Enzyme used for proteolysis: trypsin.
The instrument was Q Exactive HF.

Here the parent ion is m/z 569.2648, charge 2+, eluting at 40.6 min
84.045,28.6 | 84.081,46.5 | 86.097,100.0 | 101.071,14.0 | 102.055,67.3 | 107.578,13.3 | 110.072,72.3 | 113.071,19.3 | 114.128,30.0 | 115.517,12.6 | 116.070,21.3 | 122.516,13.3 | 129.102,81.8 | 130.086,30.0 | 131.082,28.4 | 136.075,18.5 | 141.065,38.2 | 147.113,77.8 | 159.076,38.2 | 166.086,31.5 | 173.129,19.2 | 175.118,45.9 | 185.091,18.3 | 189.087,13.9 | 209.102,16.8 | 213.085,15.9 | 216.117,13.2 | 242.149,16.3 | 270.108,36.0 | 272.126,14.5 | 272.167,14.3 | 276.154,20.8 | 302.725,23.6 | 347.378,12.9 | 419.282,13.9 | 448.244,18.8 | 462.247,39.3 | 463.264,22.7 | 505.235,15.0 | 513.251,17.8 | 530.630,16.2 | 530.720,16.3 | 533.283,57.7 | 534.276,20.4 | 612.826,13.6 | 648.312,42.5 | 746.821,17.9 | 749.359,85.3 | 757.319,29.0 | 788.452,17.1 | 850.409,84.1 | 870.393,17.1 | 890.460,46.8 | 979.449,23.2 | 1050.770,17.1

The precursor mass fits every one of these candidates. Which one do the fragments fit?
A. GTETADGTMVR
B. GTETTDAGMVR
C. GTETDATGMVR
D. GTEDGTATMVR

(B)
Per candidate, the matched b and y ions number 5 for A, 8 for B, 6 for C and 4 for D.

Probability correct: 99%
Peak annotations:
y1	175.118
y4	462.247
y5	533.283
y6	648.312
y7	749.359
y8	850.409
y9	979.449
b2	159.076
b2-H2O	141.065
b3-H2O	270.108
a2	131.082
immonium E-H2O	84.045
immonium E	102.055